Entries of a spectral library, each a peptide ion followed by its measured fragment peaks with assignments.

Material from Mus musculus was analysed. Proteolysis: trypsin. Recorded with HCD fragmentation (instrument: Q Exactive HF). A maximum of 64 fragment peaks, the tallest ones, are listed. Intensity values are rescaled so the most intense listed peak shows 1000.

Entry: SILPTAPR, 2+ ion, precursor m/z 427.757
70.066		369 Imm-P
72.081		248
74.061		43 Imm-T
84.045		63
84.081		91
86.097		1000 Imm-L/I
87.056		24
101.071		36
102.055		42
104.053		38
110.071		148
120.081		318
128.107		31
129.102		139
130.086		40
131.081		34
136.075		75
147.112		57
157.133		26
158.092		30 y1-NH3
165.102		48
171.113		37 int. PT-CO
171.149		33
173.128		708 a2
175.119		133 y1
183.149		33 int. LP-CO
185.165		97
187.144		75
199.107		38 int. PT
199.180		34
201.123		565 b2
211.144		28 int. LP
212.139		27
213.159		24
215.139		108
218.150		24
243.134		41
248.653		119
255.145		62 y2-NH3
257.178		28
271.157		562 y5^2
272.171		75 y2
288.203		49
305.706		152
314.207		27 b3
320.670		29
321.174		30
327.699		52 y6^2
343.206		69 y3
359.237		70
444.254		128 y4
445.264		37
448.228		56
454.242		25
496.303		63
497.295		27
513.347		60
523.300		28 y5-H2O
541.309		626 y5
561.313		33
610.400		61
641.337		24
654.392		104 y6
674.396		30
Confidence in the match: 99%

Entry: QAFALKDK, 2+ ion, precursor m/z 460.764
70.066		133
72.082		334
84.045		139 Imm-Q-NH3
84.081		653 Imm-K-NH3
86.097		543 Imm-L/I
101.071		157 a1
101.108		61 Imm-K
102.056		69
110.071		84
120.081		841 Imm-F
129.103		1000 y1-H2O
130.087		325 y1-NH3
133.043		162
136.076		61
147.113		527 y1
154.098		200
155.082		258
172.109		232 a2
175.119		112
182.093		261 b2-H2O
183.077		103 b2-NH3
185.056		85
186.125		128
191.119		59 int. AF-CO
199.181		96
200.104		165 b2
201.124		51
212.018		52
219.113		73 int. AF
226.119		112
230.059		85
242.187		124 int. LK
244.130		87 y2-H2O
262.141		367 y2
276.066		219
288.203		112
302.149		85
303.965		62
329.162		95 b3-H2O
330.145		313 b3-NH3
347.172		62 b3
355.181		79
361.217		113 y6^2
372.225		108 y3-H2O
378.706		73 b7-H2O^2
390.235		240 y3
400.200		154 b4-H2O
401.182		145 b4-NH3
408.707		104
416.298		233
428.253		86 int. ALKD
429.716		90
438.725		166
442.756		135
443.252		80
451.760		817 parent-H2O^2
452.255		795 parent-NH3^2
503.319		288 y4
513.283		108 b5-H2O
531.328		145
574.356		337 y5
575.338		87
644.410		103
721.429		185 y6
Confidence in the match: 99%

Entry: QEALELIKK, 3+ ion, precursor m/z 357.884
84.045		241 Imm-E-H2O
84.081		271 Imm-K-NH3
86.097		1000 Imm-L/I
87.056		44
101.071		50 a1
102.055		139 Imm-E
120.081		271
129.102		504 y1-H2O
130.086		93 y1-NH3
136.076		35
147.112		176 y1
153.102		44
155.118		36
157.133		178
173.092		49
173.128		310
175.118		143
176.107		79
183.112		61
183.149		52
185.128		123
195.076		90
199.180		44
200.139		179
201.123		96
211.143		59
213.087		58
221.128		85
227.102		53
232.139		76
240.098		43 b2-H2O
241.082		57 b2-NH3
242.186		78
243.134		70
251.191		59 y4^2
260.198		96
272.171		68
275.208		135 y2
282.662		48
303.968		47
306.708		66 y5-H2O^2
311.134		94 b3-H2O
318.656		62
319.170		42
340.189		45
343.681		37
351.882		54 parent-H2O^3
372.255		59 y6^2
379.204		78
388.289		93 y3
407.772		50 y7^2
424.218		107 b4-H2O
425.207		37 b4-NH3
436.230		91
466.240		137
486.297		113
501.376		104 y4
516.314		145
530.329		39
553.258		78 b5-H2O
567.288		97
612.408		47 y5-H2O
630.420		141 y5
657.423		42
Confidence in the match: 99%

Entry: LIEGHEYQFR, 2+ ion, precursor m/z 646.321
101.071		340 Imm-Q
102.055		115 Imm-E
110.071		400 Imm-H
112.112		119
119.082		98
120.081		492 Imm-F
129.066		103
129.102		1000
130.086		124
136.076		581 Imm-Y
147.113		214
175.119		636 y1
176.107		265
199.180		920 a2
213.086		169
221.128		300
223.155		95
226.118		102
226.154		100
227.175		298 b2
230.113		189
231.113		192
240.097		163
240.135		96
249.124		130
254.149		196
257.124		163
303.214		96
322.187		87 y2
359.171		143
416.301		93
440.209		254 y6^2
450.247		152 y3
468.718		189 y7^2
470.260		114
484.205		92
504.774		118
513.291		301
513.786		464
522.299		114
524.237		301 y8-H2O^2
533.239		371 y8^2
545.335		149
550.297		97 b5
572.817		146
589.789		171 y9^2
613.307		326 y4
616.341		144
637.337		141
674.383		651
696.346		113
742.352		470 y5
787.467		610
851.399		156
879.405		210 y6
897.513		153
898.503		167
915.527		644
936.428		529 y7
1026.557		160
1043.583		314
1047.459		114 y8-H2O
1065.475		856 y8
1144.612		98
Confidence in the match: 90%